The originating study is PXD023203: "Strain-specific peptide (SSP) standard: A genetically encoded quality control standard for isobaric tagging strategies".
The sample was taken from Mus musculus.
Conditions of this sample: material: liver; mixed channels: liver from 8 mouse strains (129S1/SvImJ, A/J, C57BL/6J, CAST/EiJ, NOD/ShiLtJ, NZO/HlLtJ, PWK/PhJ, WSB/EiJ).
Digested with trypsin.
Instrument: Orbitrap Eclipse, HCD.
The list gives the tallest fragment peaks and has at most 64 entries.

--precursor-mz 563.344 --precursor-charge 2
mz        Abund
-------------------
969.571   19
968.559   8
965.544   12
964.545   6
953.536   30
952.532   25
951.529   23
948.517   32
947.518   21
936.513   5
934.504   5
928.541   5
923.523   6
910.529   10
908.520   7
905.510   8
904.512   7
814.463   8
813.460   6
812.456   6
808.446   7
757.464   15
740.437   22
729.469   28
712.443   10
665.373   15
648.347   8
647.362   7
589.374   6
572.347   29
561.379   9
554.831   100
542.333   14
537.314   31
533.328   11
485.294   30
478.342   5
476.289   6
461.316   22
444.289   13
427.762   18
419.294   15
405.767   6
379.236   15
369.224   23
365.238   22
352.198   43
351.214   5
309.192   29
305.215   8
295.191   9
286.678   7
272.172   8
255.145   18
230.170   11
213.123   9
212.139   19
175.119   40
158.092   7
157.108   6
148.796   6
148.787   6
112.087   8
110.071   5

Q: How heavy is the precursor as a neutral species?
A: The expression (m/z − 1.00728) × 2 evaluates to 1124.673 Da.

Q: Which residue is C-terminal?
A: It is arginine (R).

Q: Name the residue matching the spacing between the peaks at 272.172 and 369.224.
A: Subtraction gives 97.052, which matches the residue mass of proline (P) (97.053).

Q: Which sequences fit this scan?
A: (tmtpro)-RQPAPPR - almost certain

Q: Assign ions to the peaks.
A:
- y_1, 175.119
- y_2, 272.172
- y_3, 369.224
- y_5, 537.314
- y_6, 665.373
- b_1, 461.316
- b_2, 589.374
- b_4, 757.464
- b_4^2, 379.236
- b_5^2, 427.762
- b_6^2, 476.289
- y_1-18, 157.108
- y_1-17, 158.092
- y_2-17, 255.145
- y_3-18, 351.214
- y_3-17, 352.198
- y_6-17, 648.347
- b_2-17, 572.347
- b_4-17, 740.437
- a_2, 561.379
- a_4, 729.469
- prec-17^2, 554.831
- imm R-17, 112.087
- intact tag, 305.215